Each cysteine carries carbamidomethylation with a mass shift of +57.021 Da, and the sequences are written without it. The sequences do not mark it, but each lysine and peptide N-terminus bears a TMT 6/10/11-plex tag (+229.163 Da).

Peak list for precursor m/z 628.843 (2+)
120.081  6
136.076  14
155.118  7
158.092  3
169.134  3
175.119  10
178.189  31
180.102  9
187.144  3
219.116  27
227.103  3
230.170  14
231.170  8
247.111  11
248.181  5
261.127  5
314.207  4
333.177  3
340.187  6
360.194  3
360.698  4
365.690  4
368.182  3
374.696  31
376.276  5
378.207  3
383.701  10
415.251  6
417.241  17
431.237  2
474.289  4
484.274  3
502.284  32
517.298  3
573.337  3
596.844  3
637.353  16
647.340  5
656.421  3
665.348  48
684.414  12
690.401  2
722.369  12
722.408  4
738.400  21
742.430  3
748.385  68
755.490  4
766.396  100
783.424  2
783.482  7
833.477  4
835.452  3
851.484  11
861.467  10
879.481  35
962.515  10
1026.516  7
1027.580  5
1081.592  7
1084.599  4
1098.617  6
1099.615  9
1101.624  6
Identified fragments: y2 at 231.170 | y3 at 378.207 | b3 at 415.251 | b4 at 502.284 | b5 at 665.348 | b6 at 766.396 | b7 at 879.481 | b8 at 1026.516 | y3-64 at 314.207 | y3-18 at 360.194 | b4-18 at 484.274 | b5-18 at 647.340 | b6-18 at 748.385 | b7-18 at 861.467 | b8-64 at 962.515 | a4 at 474.289 | a5 at 637.353 | a6 at 738.400 | a7 at 851.484 | parent-64^2+ at 596.844 | int M(ox)V-28 at 219.116 | int M(ox)V at 247.111 | int IM(ox) at 261.127 | imm Y at 136.076 | intact tag at 230.170
Rank 1: GAGSYTIM(ox)VL
How sure: near certain
Modified residues: oxidation on M8; Molecular formula: C53[13C]4H94N11[15N]O17S; Calculated mass: 1255.6685 Da; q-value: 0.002; Species: Homo sapiens; Precursor neutral mass: 1255.671 Da; Specificity: one end was not made by the enzyme; Order not shown by the fragments: G1-G3, V9-L10

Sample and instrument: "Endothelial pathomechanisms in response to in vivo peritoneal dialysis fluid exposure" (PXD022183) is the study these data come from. Biological source: Homo sapiens. Micro-dissected arteriolar rings lysed in urea/thiourea/CHAPS buffer, FASP tryptic digestion, TMT 10-plex labelling, pooled, high-pH reverse-phase offline fractionation, low-pH nano-LC-MS/MS with data-dependent top-15 HCD on Orbitrap. The proteins had been digested by trypsin. Fragmentation: HCD; instrument: Q Exactive.